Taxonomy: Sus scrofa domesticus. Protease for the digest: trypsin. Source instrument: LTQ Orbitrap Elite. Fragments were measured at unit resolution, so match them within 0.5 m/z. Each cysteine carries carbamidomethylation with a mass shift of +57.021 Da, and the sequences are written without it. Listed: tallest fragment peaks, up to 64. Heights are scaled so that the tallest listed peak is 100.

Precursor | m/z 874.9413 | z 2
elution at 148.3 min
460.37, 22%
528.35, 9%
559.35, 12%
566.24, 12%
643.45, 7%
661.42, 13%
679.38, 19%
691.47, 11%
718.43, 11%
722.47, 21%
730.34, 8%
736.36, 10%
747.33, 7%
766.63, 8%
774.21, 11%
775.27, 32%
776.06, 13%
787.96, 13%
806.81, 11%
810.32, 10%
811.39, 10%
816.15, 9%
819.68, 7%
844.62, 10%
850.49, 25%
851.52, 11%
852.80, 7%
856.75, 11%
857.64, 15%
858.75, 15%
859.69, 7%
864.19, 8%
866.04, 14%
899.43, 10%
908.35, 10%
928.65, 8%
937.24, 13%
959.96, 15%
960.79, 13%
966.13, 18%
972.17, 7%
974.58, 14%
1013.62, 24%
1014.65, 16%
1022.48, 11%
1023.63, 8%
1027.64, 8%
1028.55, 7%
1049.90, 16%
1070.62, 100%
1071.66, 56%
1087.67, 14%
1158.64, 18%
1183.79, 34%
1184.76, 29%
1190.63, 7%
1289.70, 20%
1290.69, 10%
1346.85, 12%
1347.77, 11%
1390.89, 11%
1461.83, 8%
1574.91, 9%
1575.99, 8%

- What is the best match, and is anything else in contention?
    DSSLYLGYQYVTALR (probable)

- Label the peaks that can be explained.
  y4 (460.37) | y5 (559.35) | b5 (566.24) | b6-H2O (661.42) | b6 (679.38) | b7-H2O (718.43) | y6 (722.47) | b7 (736.36) | y13 2+ (774.21) | y7 (850.49) | y7 M+1 (851.52) | p-H2O 2+ (866.04) | b8 (899.43) | y8 (1013.62) | y8 M+1 (1014.65) | b9 (1027.64) | y9 (1070.62) | y9 M+1 (1071.66) | y10 (1183.79) | y10 M+1 (1184.76) | b10 (1190.63) | b11 (1289.70) | b11 M+1 (1290.69) | y11 (1346.85) | y11 M+1 (1347.77) | b13 (1461.83) | b14 (1574.91) | b14 M+1 (1575.99)

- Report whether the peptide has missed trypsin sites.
  No missed cleavages.